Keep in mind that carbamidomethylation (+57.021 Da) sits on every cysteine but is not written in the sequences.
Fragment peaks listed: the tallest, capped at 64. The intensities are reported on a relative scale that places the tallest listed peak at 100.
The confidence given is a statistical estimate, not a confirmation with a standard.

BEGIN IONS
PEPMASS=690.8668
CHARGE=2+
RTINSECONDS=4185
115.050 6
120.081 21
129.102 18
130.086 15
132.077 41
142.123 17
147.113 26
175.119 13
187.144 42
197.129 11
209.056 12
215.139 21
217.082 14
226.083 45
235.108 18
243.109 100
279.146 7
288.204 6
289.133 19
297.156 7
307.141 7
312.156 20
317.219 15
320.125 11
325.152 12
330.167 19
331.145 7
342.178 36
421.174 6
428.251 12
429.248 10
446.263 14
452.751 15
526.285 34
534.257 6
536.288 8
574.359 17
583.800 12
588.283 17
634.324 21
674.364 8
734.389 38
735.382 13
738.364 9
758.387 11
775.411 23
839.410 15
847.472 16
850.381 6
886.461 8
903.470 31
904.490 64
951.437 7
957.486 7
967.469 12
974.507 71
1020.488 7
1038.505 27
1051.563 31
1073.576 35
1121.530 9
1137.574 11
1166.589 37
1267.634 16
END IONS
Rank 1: ITDFGLCKEGIK (high, 99%)
Modified residues: only the fixed ones | Theoretical neutral mass: 1379.7119 Da | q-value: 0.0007 | From protein: RAC-alpha serine/threonine-protein kinase (AKT1, P31749) | Position in protein: 290-301 | Taxon: Homo sapiens | Order not shown by the fragments: none
Annotation:
120.081	Imm-F
129.102	y1-H2O
130.086	y1-NH3
147.113	y1
187.144	a2
197.129	b2-H2O
215.139	b2
217.082	int(TD)
289.133	int(CK)
312.156	b3-H2O
317.219	y3
320.125	int(DFG)
330.167	b3
331.145	int(GLC)
421.174	int(TDFG)
428.251	y4-H2O
446.263	y4
452.751	y8 2+
526.285	y9 2+
534.257	b5
574.359	y5
583.800	y10 2+
634.324	y11 2+
734.389	y6
847.472	y7
904.490	y8
1051.563	y9
1121.530	b10
1166.589	y10
1267.634	y11

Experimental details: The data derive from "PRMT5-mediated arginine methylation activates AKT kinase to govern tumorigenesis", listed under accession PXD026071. Taxonomy: Homo sapiens. Sample details: strain: HEK293T; material: cells; genotype: HA-AKT1 overexpression; time: 48 h post transfection; extract: HA immunoprecipitation, AKT1 gel band. The peptides come from proteins digested with trypsin. How were the spectra acquired? On Orbitrap Fusion Lumos, using HCD.